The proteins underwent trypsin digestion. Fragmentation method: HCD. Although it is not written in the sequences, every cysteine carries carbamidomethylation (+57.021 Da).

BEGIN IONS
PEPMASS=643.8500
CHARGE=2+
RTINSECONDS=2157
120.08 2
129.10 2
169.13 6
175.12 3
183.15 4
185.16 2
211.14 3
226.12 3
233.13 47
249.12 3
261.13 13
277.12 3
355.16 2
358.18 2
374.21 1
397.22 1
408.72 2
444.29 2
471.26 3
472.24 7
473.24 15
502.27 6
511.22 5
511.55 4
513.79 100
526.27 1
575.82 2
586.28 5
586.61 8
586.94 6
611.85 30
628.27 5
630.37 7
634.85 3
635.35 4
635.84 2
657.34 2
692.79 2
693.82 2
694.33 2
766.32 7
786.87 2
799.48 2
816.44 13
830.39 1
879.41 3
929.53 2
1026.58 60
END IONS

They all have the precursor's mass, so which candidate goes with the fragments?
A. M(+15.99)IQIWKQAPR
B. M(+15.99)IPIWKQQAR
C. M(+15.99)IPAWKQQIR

M(+15.99)IPIWKQQAR (B).

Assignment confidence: 90%
What each peak is: y1 (175.12); int(IP-CO) (183.15); int(IP) (211.14); a2 (233.13); b2 (261.13); b3 (358.18); y3 (374.21); int(PIW) (397.22); y6++ (408.72); b4 (471.26); y4 (502.27); y8++ (513.79); parent-CH4SO++ (611.85); y5 (630.37); parent-H2O++ (634.85); parent-NH3++ (635.35); b5 (657.34); y6 (816.44); y7 (929.53); y8 (1026.58)